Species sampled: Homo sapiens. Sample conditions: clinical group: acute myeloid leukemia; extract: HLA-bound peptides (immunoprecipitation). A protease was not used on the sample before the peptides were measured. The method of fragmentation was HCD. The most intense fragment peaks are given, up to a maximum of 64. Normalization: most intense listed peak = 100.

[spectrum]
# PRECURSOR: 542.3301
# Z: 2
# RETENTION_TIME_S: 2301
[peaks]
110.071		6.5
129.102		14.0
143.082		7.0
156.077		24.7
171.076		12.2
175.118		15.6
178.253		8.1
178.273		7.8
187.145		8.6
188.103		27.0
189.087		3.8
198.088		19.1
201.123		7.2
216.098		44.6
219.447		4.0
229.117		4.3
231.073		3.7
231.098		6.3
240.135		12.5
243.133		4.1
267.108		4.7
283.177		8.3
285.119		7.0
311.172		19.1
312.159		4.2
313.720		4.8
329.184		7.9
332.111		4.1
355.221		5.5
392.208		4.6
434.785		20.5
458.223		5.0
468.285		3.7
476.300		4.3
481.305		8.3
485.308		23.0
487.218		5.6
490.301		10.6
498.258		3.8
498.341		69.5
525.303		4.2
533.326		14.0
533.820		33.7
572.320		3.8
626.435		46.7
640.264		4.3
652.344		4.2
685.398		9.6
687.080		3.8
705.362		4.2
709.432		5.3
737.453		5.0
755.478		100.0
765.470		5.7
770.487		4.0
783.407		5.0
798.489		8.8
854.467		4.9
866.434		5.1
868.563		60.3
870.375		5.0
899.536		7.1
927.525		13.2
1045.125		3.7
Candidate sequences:
1. NTIEKPILR [99%]
Modified residues: none
Monoisotopic mass: 1082.6448 Da
Precursor mass error: +0.8 ppm
Intensity explained: 64%
Backbone bonds with an ion: 6 of 8
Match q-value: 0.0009
Protein match: Sentrin-specific protease 7 (SENP7, Q9BQF6)
Protein positions: 417-425
Observed mass: 1082.646 Da
Residues the ladder does not order: P6-L8
Peak labels: 175.118 y1, 188.103 a2, 198.088 b2-H2O, 216.098 b2, 243.133 int. IE, 311.172 b3-H2O, 312.159 b3-NH3, 313.720 y5++, 329.184 b3, 434.785 y7++, 458.223 b4, 468.285 int. IEKP, 476.300 y8-H2O++, 485.308 y8++, 498.341 y4, 533.326 precursor-H2O++, 533.820 precursor-NH3++, 626.435 y5, 755.478 y6, 868.563 y7